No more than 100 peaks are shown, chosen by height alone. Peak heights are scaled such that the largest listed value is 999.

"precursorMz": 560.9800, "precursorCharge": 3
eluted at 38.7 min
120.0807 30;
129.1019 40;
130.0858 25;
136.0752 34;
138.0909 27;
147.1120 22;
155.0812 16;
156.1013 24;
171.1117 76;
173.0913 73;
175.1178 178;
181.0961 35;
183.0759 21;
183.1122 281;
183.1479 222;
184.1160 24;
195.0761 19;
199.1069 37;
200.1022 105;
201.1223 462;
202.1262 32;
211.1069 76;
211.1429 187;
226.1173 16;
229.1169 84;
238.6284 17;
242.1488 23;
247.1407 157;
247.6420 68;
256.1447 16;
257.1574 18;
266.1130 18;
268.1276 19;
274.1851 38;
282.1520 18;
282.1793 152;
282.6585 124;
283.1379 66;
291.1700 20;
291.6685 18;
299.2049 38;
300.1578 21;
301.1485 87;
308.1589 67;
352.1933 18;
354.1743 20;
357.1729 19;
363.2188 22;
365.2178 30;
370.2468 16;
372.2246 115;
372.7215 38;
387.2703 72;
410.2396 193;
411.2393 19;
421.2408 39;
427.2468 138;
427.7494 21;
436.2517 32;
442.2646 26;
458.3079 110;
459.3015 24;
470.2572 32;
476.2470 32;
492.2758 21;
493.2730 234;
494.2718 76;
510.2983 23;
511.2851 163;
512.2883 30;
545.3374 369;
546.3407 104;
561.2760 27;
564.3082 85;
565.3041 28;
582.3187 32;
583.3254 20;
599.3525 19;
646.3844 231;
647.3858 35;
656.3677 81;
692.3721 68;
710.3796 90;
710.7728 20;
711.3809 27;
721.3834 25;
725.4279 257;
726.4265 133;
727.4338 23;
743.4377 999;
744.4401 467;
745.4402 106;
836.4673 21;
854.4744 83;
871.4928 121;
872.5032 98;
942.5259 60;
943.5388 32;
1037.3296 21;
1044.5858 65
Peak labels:
| m/z | ion |
|---|---|
| 175.1178 | y_1 +R |
| 274.1851 | y_2 +V |
| 387.2703 | y_3 +I |
| 458.3079 | y_4 +A |
| 545.3374 | y_5 +S |
| 646.3844 | y_6 +T |
| 743.4377 | y_7 +P |
| 372.2246 | y_7++ |
| 871.4928 | y_8 +Q |
| 436.2517 | y_8++ |
| 942.5259 | y_9 +A |
| 229.1169 | b_2 +EV |
| 257.1574 | y_2-NH3 |
| 370.2468 | y_3-NH3 |
| 725.4279 | y_7-H2O |
| 363.2188 | y_7-H2O++ |
| 854.4744 | y_8-NH3 |
| 427.2468 | y_8-H2O++ |
| 211.1069 | b_2-H2O |
| 308.1589 | b_3-H2O |
| 421.2408 | b_4-H2O |
| 492.2758 | b_5-H2O |
| 721.3834 | b_7-H2O |
| 201.1223 | a_2 |
| 155.0812 | TA-H2O internal |
| 171.1117 | PT-CO internal |
| 173.0913 | TA internal |
| 181.0961 | PT-H2O internal |
| 183.1479 | PL-CO internal |
| 199.1069 | PT internal |
| 200.1022 | AQ internal |
| 211.1429 | PL internal |
| 226.1173 | QP internal |
| 282.1793 | PLA internal |
| 283.1379 | AQT-H2O internal |
| 301.1485 | AQT internal |
| 357.1729 | PTSA internal |
| 410.2396 | PLAQ internal |
| 470.2572 | PTSAI internal |
| 511.2851 | PLAQT internal |
| 582.3187 | PLAQTA internal |
| 202.1262 | a_2 isotope |
| 411.2393 | PLAQ internal isotope |
| 427.7494 | y_8-H2O++ isotope |
| 512.2883 | PLAQT internal isotope |
| 546.3407 | y_5 isotope |
| 583.3254 | PLAQTA internal isotope |
| 647.3858 | y_6 isotope |
| 726.4265 | y_7-H2O isotope |
| 727.4338 | y_7-H2O 2nd isotope |
| 744.4401 | y_7 isotope |
| 745.4402 | y_7 2nd isotope |
| 872.5032 | y_8 isotope |
Candidate: EVPLAQTAQPTSAIVR (99%)
Modifications: none
Monoisotopic mass: 1679.9206 Da
Precursor mass error: -1.5 ppm
Intensity explained: 74%
Protein match: Cyclic AMP-dependent transcription factor ATF-2 (ATF2, P15336)
Location: 150-165
Species: Homo sapiens
Measured neutral mass: 1679.918 Da

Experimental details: Derived from Homo sapiens. Protein cleavage by trypsin. The technique used to fragment the peptides was HCD.